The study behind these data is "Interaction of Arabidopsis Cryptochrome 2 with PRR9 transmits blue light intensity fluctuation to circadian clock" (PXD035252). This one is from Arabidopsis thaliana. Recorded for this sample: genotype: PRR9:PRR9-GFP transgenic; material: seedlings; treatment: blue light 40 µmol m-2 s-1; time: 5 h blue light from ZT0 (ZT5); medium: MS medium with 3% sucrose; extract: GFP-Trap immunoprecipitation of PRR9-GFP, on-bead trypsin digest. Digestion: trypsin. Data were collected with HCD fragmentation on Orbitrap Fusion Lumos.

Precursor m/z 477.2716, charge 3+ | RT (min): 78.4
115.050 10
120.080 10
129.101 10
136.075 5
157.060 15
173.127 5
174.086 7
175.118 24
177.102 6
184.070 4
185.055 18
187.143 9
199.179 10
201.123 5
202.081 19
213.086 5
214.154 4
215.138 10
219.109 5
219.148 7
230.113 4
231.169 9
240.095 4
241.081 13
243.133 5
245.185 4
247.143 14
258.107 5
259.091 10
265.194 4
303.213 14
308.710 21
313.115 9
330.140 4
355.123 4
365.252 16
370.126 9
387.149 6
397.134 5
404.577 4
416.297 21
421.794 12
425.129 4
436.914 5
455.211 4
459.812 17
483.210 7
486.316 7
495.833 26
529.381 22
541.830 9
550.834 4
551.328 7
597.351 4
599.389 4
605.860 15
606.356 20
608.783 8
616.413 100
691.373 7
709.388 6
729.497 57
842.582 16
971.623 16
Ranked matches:
- SNQEEIISLLKR 99%
Mods: none; Theoretical neutral mass: 1428.7936 Da; Explained intensity: 68%; Cleavages seen: 10 of 11; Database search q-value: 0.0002; Precursor neutral mass: 1428.793 Da; Residues whose order the peaks leave open: S1-N2
Interpreted peaks: IS-CO internal = 173.13, a2 = 174.09, y1 = 175.12, b2-H2O = 184.07, b2-NH3 = 185.06, IS internal = 201.12, b2 = 202.08, EI-CO internal = 215.14, QE-CO internal = 230.11, QE-H2O internal = 240.10, EE-H2O internal = 241.08, EI internal = 243.13, QE internal = 258.11, EE internal = 259.09, y4^2+ = 265.19, y2 = 303.21, y5^2+ = 308.71, b3-NH3 = 313.12, b3 = 330.14, y6^2+ = 365.25, QEE internal = 387.15, y3 = 416.30, y7^2+ = 421.79, y8^2+ = 486.32, y4 = 529.38, y9-H2O^2+ = 541.83, y9^2+ = 550.83, y5-NH3 = 599.39, y10-H2O^2+ = 605.86, y10-NH3^2+ = 606.36, y5 = 616.41, y6 = 729.50, y7 = 842.58, y8 = 971.62